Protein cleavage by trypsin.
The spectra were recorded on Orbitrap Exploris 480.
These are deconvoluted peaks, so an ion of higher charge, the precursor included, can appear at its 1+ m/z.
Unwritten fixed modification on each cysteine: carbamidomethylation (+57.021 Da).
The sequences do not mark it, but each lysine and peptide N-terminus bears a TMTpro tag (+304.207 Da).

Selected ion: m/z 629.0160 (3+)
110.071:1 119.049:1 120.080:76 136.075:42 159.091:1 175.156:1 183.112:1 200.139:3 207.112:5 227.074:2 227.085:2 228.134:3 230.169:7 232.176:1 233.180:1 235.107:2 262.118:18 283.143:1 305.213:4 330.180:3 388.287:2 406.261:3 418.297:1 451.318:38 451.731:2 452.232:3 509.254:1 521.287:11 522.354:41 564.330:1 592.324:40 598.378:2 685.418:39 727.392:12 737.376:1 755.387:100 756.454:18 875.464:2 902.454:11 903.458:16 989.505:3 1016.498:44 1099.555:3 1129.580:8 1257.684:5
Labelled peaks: y(1) 451.318, y(2) 522.354, y(3) 685.418, y(4) 756.454, b(1) 406.261, b(2) 521.287, b(3) 592.324, b(4) 755.387, b(5) 902.454, b(6) 1016.498, b(7) 1129.580, b(4)-H2O 737.376, a(3) 564.330, a(4) 727.392, NL-CO internal 200.139, AY-CO internal 207.112, NL internal 228.134, AY internal 235.107, FN internal 262.118, immonium F 120.080, immonium Y 136.075, cleaved tag 305.213
Candidate peptides:
  TDAYFNLAYAK (prob. 0.99)
Chemical formula: C76[13C]14H135N15[15N]4O24
Calculated monoisotopic mass: 1884.0278 Da
Precursor neutral mass: 1884.026 Da
Stretches of unproven order: none